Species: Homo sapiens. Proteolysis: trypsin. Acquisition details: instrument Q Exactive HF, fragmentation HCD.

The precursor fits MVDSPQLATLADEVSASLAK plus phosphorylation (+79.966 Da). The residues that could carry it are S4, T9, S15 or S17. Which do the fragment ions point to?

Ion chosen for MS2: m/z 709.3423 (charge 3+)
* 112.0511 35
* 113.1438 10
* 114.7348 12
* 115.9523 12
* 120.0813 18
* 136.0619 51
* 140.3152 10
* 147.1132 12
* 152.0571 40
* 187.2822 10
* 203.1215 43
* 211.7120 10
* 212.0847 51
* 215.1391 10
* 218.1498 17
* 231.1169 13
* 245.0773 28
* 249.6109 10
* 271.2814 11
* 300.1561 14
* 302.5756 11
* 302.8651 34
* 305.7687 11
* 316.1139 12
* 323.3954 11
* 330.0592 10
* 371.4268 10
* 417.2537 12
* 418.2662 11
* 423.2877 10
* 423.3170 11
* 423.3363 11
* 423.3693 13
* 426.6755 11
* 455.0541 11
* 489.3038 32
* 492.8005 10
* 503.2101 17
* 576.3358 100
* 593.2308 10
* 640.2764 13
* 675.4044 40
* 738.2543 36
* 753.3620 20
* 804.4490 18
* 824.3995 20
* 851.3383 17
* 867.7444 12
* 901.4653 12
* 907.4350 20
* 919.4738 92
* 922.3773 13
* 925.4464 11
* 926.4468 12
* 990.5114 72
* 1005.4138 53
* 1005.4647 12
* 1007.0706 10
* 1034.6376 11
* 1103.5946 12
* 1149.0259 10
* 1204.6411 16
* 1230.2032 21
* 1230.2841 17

When tested against b6 at 738.2543, b7 at 851.3383 and y12 at 1204.6411, the placement at S4 holds and the placement at T9 does not. The assignment to S4 agrees with y6 at 576.3358, y9 at 919.4738 and y10 at 990.5114, while the assignment to S15 does not. The evidence from y6 at 576.3358, y9 at 919.4738 and y10 at 990.5114 fits S4 and not S17. The site of modification is S4; the peptide is MVDS(+79.97)PQLATLADEVSASLAK.

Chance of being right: 0.99
Interpreted peaks:
y6: 576.3358
y9: 919.4738
y10: 990.5114
b9-H2O: 1005.4138
a2: 203.1215
y7: 675.4044
b6: 738.2543
y5: 489.3038
internal DE: 245.0773
b8-H3PO4: 824.3995
b7-H3PO4: 753.3620
y8: 804.4490
y2: 218.1498
b7: 851.3383
y12: 1204.6411
internal LAD: 300.1561
b6-H3PO4: 640.2764
b8: 922.3773
b2: 231.1169
y11: 1103.5946
internal ADE: 316.1139
y1: 147.1132
b9-H3PO4 M+1: 926.4468
y9-H2O: 901.4653
y4: 418.2662
b9-H3PO4: 925.4464
internal TL: 215.1391